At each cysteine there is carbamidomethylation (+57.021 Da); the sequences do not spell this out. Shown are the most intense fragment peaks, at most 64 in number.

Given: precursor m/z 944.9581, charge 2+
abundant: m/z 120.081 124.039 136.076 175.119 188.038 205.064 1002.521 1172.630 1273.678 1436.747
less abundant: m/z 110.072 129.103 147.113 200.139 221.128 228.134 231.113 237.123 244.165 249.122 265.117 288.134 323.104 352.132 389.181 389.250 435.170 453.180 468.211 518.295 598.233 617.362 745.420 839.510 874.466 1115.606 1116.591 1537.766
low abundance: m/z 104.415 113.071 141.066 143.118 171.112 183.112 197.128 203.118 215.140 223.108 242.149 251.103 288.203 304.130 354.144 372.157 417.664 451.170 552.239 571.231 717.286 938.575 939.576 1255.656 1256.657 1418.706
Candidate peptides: {"GM(ox)FTYTGLGAEQVETLR": "very strong, 99%"}
Formula: C82H129N21O28S
Precursor error: -1.1 ppm
Backbone bonds with an ion: 14 of 16
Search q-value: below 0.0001
From protein: Aromatic-amino-acid transaminase TyrB (tyrB, A0ABR4RGW2)
Residues: 346-362
Assigned peaks:
  120.081 imm. F
  136.076 imm. Y
  141.066 b2-CH4SO+
  143.118 internal-GL-CO
  171.112 internal-GL
  175.119 y1+
  197.128 internal-TL-H2O
  200.139 internal-QV-CO
  205.064 b2+
  215.140 internal-TL
  221.128 internal-FT-CO
  228.134 internal-QV
  231.113 internal-FT-H2O
  237.123 internal-TY-CO
  242.149 internal-LGA
  249.122 internal-FT
  265.117 internal-TY
  288.134 b3-CH4SO+
  288.203 y2+
  352.132 b3+
  389.181 b4-CH4SO+
  389.250 y3+
  435.170 b4-H2O+
  453.180 b4+
  518.295 y4+
  598.233 b5-H2O+
  617.362 y5+
  717.286 b6+
  745.420 y6+
  874.466 y7+
  1002.521 y9+
  1115.606 y10+
  1172.630 y11+
  1255.656 y12-H2O+
  1256.657 y12-NH3+
  1273.678 y12+
  1436.747 y13+
  1537.766 y14+

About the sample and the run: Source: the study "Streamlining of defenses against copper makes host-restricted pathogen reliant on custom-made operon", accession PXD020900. The biological material was derived from Bordetella bronchiseptica. French press lysis; ultracentrifugation into soluble and insoluble fractions; short SDS-PAGE stacking, one gel slice per sample, in-gel trypsin digestion; nanoLC C18 500 mm, 170 min gradient; Q Exactive HCD top-15 DDA. Experimental condition: material: cells; medium: Stainer-Scholte medium. Proteolysis was carried out with trypsin. Instrument used: Q Exactive.